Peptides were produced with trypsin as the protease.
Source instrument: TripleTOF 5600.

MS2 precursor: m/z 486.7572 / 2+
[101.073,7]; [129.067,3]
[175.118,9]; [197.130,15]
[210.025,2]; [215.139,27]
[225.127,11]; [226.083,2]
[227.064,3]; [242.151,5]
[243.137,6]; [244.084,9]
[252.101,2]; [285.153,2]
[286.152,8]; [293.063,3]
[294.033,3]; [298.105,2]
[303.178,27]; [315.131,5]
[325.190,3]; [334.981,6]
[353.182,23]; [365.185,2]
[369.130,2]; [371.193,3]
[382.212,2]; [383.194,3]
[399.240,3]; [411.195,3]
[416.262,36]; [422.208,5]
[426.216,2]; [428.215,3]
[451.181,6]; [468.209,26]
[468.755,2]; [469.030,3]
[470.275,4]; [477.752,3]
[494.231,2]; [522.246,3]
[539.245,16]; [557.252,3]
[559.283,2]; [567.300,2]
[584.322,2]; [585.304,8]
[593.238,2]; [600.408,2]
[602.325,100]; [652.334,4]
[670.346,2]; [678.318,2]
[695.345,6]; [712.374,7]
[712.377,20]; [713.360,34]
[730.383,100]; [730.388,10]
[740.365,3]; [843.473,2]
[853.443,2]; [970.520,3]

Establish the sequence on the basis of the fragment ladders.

Precursor record: m/z 486.7572 | charge 2+ | neutral mass 971.500 Da.

y ions read from the C-terminal end; the starting point is water plus a proton (19.018):
y1 175.118: +156.100 = R
y2 303.178: +128.060 = Q
y3 416.262: +113.084 = L/I
y? 602.325: +186.063 = maybe W, or A + D, or E + G; order not shown
y? 730.383: +128.058 = Q
y? 843.473: +113.090 = L/I
MH+ minus the last y ion: 129.03 = E

Beginning at a proton (1.007), read the b ions from the N-terminus:
b2 243.137: +242.130 = maybe E + L/I, or K + N; order not shown
b3 371.193: +128.056 = Q
b5 557.252: +186.059 = maybe A + D, or E + G; order not shown
b6 670.346: +113.094 = L/I
MH+ less water exceeds the last b ion by 284.15, corresponding to maybe Q + R; order not shown

Together the steps give ELQ<gap 186.059>LQR, with each open stretch written as its mass. L stands for leucine or isoleucine, which have the same mass.

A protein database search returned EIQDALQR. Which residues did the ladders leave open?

186.059 Da is DA, whose residues add up to 186.064.
Peptide mass: 971.504 Da (calculated).

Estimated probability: 99%
What each peak is: 175.12 y1, 215.14 a2, 225.13 b2-H2O, 242.15 int IQ, 243.14 b2, 286.15 y2-NH3, 303.18 y2, 315.13 int QDA, 353.18 b3-H2O, 371.19 b3, 399.24 y3-NH3, 416.26 y3, 428.22 int IQDA, 468.21 b4-H2O, 470.28 y4-NH3, 477.75 prec-H2O^2+, 539.25 b5-H2O, 557.25 b5, 584.32 y5-H2O, 585.30 y5-NH3, 602.33 y5, 652.33 b6-H2O, 670.35 b6, 712.37 y6-H2O, 713.36 y6-NH3, 730.38 y6, 843.47 y7